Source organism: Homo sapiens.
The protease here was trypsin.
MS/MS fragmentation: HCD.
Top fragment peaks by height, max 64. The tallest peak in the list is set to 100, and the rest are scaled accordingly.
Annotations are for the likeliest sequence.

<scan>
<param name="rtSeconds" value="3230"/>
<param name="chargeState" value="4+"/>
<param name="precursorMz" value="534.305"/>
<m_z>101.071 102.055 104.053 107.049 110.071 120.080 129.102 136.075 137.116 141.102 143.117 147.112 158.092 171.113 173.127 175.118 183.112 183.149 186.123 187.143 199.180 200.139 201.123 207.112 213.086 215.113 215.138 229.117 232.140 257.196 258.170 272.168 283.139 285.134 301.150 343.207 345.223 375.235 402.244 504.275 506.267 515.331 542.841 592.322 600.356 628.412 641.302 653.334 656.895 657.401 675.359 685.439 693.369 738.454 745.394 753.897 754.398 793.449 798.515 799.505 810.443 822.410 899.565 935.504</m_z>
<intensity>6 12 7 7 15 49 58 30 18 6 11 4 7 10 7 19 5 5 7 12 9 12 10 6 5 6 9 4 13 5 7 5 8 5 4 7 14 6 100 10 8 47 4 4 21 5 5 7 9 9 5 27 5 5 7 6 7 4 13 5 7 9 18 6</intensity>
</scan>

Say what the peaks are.
Imm-E 102.055, Imm-M 104.053, Imm-F 120.080, b2²⁺ 129.102, internal LG-CO 143.117, y1-NH3 158.092, internal LG 171.113, y1 175.118, internal GK 186.123, internal TL-CO 187.143, internal LN(deam)-CO 201.123, y2-NH3 215.113, internal TL 215.138, internal LN(deam) 229.117, y2 232.140, b2 257.196, y5²⁺ 258.170, internal N(deam)GK 301.150, y3 345.223, y4 402.244, y5 515.331, y11²⁺ 542.841, b5 592.322, y12²⁺ 600.356, y6 628.412, y13²⁺ 656.895, y13²⁺ M+1 657.401, b6-H2O 675.359, y7 685.439, b6 693.369, b14-NH3²⁺ 745.394, b14²⁺ 753.897, b14²⁺ M+1 754.398, y8 798.515, b15²⁺ 810.443, b7 822.410, y9 899.565, b8 935.504

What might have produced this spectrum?
#1 KKFMGTELN(deam)GKTLGILGLGR: 0.99

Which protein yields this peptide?
D-3-phosphoglycerate dehydrogenase (PHGDH, O43175), residues 136 to 155.

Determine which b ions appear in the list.
b2, b5, b6, b7, b8, b14 and b15.